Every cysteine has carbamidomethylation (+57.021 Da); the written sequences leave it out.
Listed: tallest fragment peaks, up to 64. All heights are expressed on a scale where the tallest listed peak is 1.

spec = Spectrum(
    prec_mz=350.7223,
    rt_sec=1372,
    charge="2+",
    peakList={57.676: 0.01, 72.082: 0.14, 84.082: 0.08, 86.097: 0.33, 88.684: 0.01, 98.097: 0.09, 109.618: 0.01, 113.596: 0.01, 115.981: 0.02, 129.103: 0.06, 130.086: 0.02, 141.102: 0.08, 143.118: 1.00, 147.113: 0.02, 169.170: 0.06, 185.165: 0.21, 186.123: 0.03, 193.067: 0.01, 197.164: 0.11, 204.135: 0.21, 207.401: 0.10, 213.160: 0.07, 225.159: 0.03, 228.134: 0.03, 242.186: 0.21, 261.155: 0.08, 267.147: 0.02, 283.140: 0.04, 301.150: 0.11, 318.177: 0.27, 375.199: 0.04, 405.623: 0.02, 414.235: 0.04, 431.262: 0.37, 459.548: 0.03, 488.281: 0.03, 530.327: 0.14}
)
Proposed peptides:
1. VIGVQGK	high
Monoisotopic mass: 699.4279 Da | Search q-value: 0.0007 | Protein: Transcription factor TOG1 (TOG1, P39961) | Protein positions: 731-737
Explained peaks: imm(V) (72.082), imm(K-NH3) (84.082), imm(L/I) (86.097), y1-H2O+ (129.103), y1-NH3+ (130.086), y1+ (147.113), a2+ (185.165), y2-H2O+ (186.123), y2+ (204.135), b2+ (213.160), a3+ (242.186), y4-NH3+ (414.235), y4+ (431.262), y5+ (488.281)

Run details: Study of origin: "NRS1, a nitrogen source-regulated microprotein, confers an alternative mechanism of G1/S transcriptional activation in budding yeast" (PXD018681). The biological material was derived from Saccharomyces cerevisiae. Conditions of this sample: strain: S288C (BY4741); material: cells; extract: anti-MYC immunoprecipitate. Digestion: trypsin. The spectra were recorded on Q Exactive HF.